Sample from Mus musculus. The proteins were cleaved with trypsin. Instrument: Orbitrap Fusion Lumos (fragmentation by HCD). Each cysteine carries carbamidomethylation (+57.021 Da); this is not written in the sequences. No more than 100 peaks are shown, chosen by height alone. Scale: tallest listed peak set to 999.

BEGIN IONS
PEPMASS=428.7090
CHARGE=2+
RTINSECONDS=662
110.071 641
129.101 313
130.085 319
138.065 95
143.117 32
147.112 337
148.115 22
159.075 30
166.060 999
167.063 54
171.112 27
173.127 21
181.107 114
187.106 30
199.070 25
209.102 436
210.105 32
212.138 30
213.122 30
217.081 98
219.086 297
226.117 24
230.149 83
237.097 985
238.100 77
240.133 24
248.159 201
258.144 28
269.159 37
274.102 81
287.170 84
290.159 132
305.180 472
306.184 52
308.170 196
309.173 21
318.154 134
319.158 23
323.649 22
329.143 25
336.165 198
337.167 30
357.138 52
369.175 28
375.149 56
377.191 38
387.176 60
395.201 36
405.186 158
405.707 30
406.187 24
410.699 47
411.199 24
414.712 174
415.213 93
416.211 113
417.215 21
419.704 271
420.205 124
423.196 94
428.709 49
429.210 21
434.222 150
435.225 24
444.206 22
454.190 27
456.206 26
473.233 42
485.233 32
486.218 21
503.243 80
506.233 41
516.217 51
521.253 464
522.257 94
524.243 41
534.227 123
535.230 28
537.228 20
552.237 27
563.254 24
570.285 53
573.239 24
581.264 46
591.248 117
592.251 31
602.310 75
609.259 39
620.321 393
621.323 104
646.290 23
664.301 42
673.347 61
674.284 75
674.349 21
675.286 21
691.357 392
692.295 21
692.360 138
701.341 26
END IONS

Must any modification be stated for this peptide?
Yes. Modification(s): formylation on the N-terminus.

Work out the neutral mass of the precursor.
That works out to 855.403 Da: (m/z − 1.00728) × 2.

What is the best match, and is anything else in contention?
[Formyl]-HAVSEGTK (prob. 90%)

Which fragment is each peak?
110.07 immonium H, 129.10 y1-H2O, 130.09 y1-NH3, 138.07 a1, 143.12 internal AV-CO, 147.11 y1, 148.12 y1 M+1, 159.08 internal GT, 166.06 b1, 167.06 b1 M+1, 171.11 internal AV, 187.11 internal VS, 199.07 internal SE-H2O, 209.10 a2, 210.11 a2 M+1, 217.08 internal SE, 219.09 b2-H2O, 230.15 y2-H2O, 237.10 b2, 238.10 b2 M+1, 240.13 internal AVS-H2O, 248.16 y2, 258.14 internal AVS, 274.10 internal SEG, 287.17 y3-H2O, 305.18 y3, 306.18 y3 M+1, 308.17 a3, 309.17 a3 M+1, 318.15 b3-H2O, 319.16 b3-H2O M+1, 336.17 b3, 337.17 b3 M+1, 375.15 internal SEGT, 395.20 a4, 405.19 b4-H2O, 406.19 b4-H2O M+1, 416.21 y4-H2O, 417.22 y4-H2O M+1, 419.70 prec-H2O++, 420.21 prec-H2O++ M+1, 423.20 b4, 428.71 prec++, 429.21 prec++ M+1, 434.22 y4, 435.23 y4 M+1, 503.24 y5-H2O, 521.25 y5, 522.26 y5 M+1, 524.24 a5, 534.23 b5-H2O, 535.23 b5-H2O M+1, 552.24 b5, 581.26 a6, 591.25 b6-H2O, 592.25 b6-H2O M+1, 602.31 y6-H2O, 609.26 b6, 620.32 y6, 621.32 y6 M+1, 673.35 y7-H2O, 674.35 y7-H2O M+1, 691.36 y7, 692.30 b7-H2O, 692.36 y7 M+1